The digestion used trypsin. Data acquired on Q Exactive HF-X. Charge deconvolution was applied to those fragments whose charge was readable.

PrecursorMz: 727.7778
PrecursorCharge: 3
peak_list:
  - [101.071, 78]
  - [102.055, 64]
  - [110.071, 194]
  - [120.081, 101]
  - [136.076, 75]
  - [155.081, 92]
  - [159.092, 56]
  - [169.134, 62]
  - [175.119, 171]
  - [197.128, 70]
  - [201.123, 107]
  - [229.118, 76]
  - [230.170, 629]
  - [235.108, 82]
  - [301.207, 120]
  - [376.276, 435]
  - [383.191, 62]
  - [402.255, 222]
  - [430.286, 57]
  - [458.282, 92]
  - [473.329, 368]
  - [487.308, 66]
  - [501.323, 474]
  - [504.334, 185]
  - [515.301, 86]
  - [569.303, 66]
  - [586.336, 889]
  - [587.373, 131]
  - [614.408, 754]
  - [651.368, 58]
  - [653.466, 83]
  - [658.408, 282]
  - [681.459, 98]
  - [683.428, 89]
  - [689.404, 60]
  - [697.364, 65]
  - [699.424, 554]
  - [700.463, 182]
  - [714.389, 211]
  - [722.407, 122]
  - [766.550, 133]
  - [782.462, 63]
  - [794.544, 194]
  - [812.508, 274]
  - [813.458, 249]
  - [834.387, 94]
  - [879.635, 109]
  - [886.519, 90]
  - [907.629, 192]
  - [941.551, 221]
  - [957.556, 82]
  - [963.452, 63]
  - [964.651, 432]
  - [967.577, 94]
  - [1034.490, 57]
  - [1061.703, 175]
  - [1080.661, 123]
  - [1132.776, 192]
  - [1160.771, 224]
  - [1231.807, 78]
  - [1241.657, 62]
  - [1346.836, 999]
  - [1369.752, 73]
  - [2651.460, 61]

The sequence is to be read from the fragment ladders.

For precursor m/z 727.7778 and charge 3+: neutral mass 2180.312 Da.

Reading from the C-terminal end, the y series starts at water plus a proton (19.018):
y1 376.276: +357.258 = K(+229.16)
y2 504.334: +128.058 = Q
y3 651.368: +147.034 = M(+15.99)
y4 722.407: +71.039 = A
Remaining mass between the last y ion and MH+: 1458.91 = a gap, left open

In the b series, reading runs from the N-terminus and begins at a proton (1.007):
b ion 681.459: +680.452 = a gap, left open
b ion 794.544: +113.085 = L/I
b ion 907.629: +113.085 = L/I
b ion 964.651: +57.022 = G
b ion 1061.703: +97.052 = P
b ion 1160.771: +99.068 = V
b ion 1231.807: +71.036 = A
b ion 1346.836: +115.029 = D

Between the cleavages of b 1346.836 and y 722.407, by the precursor mass: 113.08 = L/I

Partial sequence: [680.452]LLGPVADLAM[+15.9949]QK[+229.1629]. Leu and Ile weigh the same, so both are written L.

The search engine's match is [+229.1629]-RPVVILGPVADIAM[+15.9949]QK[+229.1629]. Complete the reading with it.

[+229.1629]-RPVV weighs 680.454, for the gap of 680.452.
Calculated mass 2180.312 Da; observed 2180.312 Da.

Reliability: high
Peak annotations:
b11: 1346.836
cleaved tag: 230.170
y1: 376.276
b7: 964.651
y4-CH4SO: 658.408
b9: 1160.771
b5: 794.544
a9: 1132.776
b6: 907.629
y2: 504.334
b8: 1061.703
a5: 766.550
y3-CH4SO: 587.373
y4: 722.407
a6: 879.635
b4: 681.459
y6-CH4SO: 886.519
a4: 653.466
y7-CH4SO: 957.556
immonium Q: 101.071
b10: 1231.807
y2-NH3: 487.308
internal PVAD: 383.191
y3: 651.368